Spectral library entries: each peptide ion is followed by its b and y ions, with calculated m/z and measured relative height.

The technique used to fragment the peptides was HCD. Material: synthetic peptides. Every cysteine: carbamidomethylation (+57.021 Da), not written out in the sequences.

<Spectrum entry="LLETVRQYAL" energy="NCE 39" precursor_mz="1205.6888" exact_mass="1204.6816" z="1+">
<mass_to_charge>132.102 203.139 227.175 356.218 457.266 556.334 650.362 712.435 749.430 840.494 850.478 979.521 1003.557 1074.594 1092.605</mass_to_charge>
<rel>3.0 5.0 100.0 40.0 36.0 7.0 14.0 40.0 12.0 9.0 24.0 3.0 5.0 7.0 87.0</rel>
<ion>"y1" "y2" "b2" "b3" "b4" "b5" "y5" "b6" "y6" "b7" "y7" "y8" "b8" "b9" "y9"</ion>
</Spectrum>

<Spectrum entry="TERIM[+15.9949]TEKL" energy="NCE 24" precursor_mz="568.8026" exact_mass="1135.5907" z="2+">
<mass_to_charge>132.102 231.098 260.197 387.199 389.239 439.208 453.758 490.287 500.283 503.255 647.318 748.366 877.408 1005.503</mass_to_charge>
<rel>4.0 4.0 30.0 3.0 4.0 6.0 10.0 4.0 4.0 44.0 14.0 10.0 100.0 5.0</rel>
<ion>"y1" "b2" "y2" "b3" "y3" "b7++" "y7++" "y4" "b4" "b8++" "b5" "b6" "b7" "b8"</ion>
</Spectrum>

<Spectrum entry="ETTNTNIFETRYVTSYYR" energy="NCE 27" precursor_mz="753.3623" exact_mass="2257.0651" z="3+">
<mass_to_charge>175.119 231.098 446.188 547.236 554.283 588.278 604.807 669.328 689.325 742.862 788.394 799.404 856.426 906.949 951.457 963.971 1014.495 1065.019</mass_to_charge>
<rel>6.0 7.0 2.0 2.0 4.0 3.0 28.0 26.0 15.0 100.0 4.0 42.0 67.0 59.0 5.0 46.0 61.0 5.0</rel>
<ion>"y1" "b2" "b4" "b5" "y8++" "y4" "y9++" "y10++" "y5" "y11++" "y6" "y12++" "y13++" "y14++" "y7" "y15++" "y16++" "y17++"</ion>
</Spectrum>

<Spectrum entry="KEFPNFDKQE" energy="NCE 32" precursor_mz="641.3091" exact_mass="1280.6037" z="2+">
<mass_to_charge>258.145 276.119 404.214 405.213 439.206 512.740 519.241 567.783 763.377 877.405 878.404 1006.499 1024.473</mass_to_charge>
<rel>13.8 22.3 24.5 59.6 12.8 12.8 13.8 25.5 14.9 100.0 85.1 55.3 51.1</rel>
<ion>"b2" "y2" "y3" "b3" "y7++" "y8++" "y4" "b9++" "b6" "y7" "b7" "b8" "y8"</ion>
</Spectrum>

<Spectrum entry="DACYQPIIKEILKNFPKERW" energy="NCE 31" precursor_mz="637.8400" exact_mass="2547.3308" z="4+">
<mass_to_charge>187.071 205.097 347.102 358.198 361.198 431.732 488.754 529.972 552.801 567.666 609.343 637.712 665.885 680.398 715.389 730.406 734.753 782.088 788.096 794.454 850.996 862.457 907.538 956.064 976.500 1020.094</mass_to_charge>
<rel>26.0 10.0 27.0 4.0 3.0 2.0 5.0 4.0 6.0 5.0 11.0 90.0 10.0 9.0 23.0 15.0 31.0 4.0 56.0 14.0 18.0 8.0 5.0 100.0 11.0 6.0</rel>
<ion>"b2" "y1" "b3" "y5++" "y2" "y6++" "y7++" "y12+++" "y8++" "y13+++" "y9++" "y15+++" "y10++" "y16+++" "y5" "y11++" "y17+++" "b19+++" "y18+++" "y12++" "y13++" "y6" "y14++" "y15++" "y7" "y16++"</ion>
</Spectrum>

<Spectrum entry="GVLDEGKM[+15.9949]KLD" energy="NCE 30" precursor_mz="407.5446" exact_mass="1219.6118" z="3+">
<mass_to_charge>134.045 157.097 247.129 270.181 354.191 375.224 418.713 476.226 514.251 522.259 532.768 650.354 707.376 836.418 951.445</mass_to_charge>
<rel>24.0 41.0 27.0 6.0 25.0 15.0 30.0 69.0 15.0 20.0 100.0 7.0 32.0 16.0 22.0</rel>
<ion>"y1" "b2" "y2" "b3" "y6++" "y3" "y7++" "y8++" "b5" "y4" "y9++" "y5" "y6" "y7" "y8"</ion>
</Spectrum>

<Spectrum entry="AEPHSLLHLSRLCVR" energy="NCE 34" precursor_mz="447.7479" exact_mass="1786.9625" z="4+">
<mass_to_charge>175.119 201.087 274.187 347.531 395.721 451.931 452.263 497.617 520.793 529.968 547.302 577.335 633.877 677.393 677.883 745.922 748.399 903.519</mass_to_charge>
<rel>24.0 17.0 2.0 10.0 11.0 8.0 53.0 62.0 38.0 6.0 6.0 24.0 24.0 100.0 72.0 22.0 4.0 2.0</rel>
<ion>"y1" "b2" "y2" "y8+++" "y6++" "y11+++" "y7++" "y12+++" "y8++" "y13+++" "y4" "y9++" "y10++" "y11++" "b12++" "y12++" "b7" "y7"</ion>
</Spectrum>

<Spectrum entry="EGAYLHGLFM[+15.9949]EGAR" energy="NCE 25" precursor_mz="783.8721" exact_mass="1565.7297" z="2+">
<mass_to_charge>175.119 187.071 258.108 303.178 421.172 432.220 517.248 534.256 573.790 579.255 655.322 671.315 690.840 719.351 726.324 728.336 839.408 841.420 896.429 988.489 1033.488 1135.524 1146.572 1264.567 1309.636 1392.625</mass_to_charge>
<rel>9.0 2.0 20.0 12.0 20.0 5.0 59.0 14.0 25.0 6.0 26.0 53.0 10.0 24.0 24.0 10.0 13.0 14.0 100.0 4.0 86.0 2.0 18.0 5.0 2.0 3.0</rel>
<ion>"y1" "b2" "b3" "y3" "b4" "y4" "y9++" "b5" "y10++" "y5" "y11++" "b6" "y12++" "y13++" "y6" "b7" "y7" "b8" "y8" "b9" "y9" "b10" "y10" "b11" "y11" "b13"</ion>
</Spectrum>

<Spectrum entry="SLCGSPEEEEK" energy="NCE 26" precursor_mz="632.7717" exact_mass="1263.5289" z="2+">
<mass_to_charge>147.113 201.123 276.155 361.154 380.672 405.198 418.175 505.208 532.714 534.241 589.256 663.283 760.336 847.368 904.389 1064.420</mass_to_charge>
<rel>3.0 22.0 4.0 16.0 2.0 3.0 2.0 5.0 100.0 4.0 5.0 1.0 49.0 15.0 62.0 53.0</rel>
<ion>"y1" "b2" "y2" "b3" "y6++" "y3" "b4" "b5" "y9++" "y4" "y10++" "y5" "y6" "y7" "y8" "y9"</ion>
</Spectrum>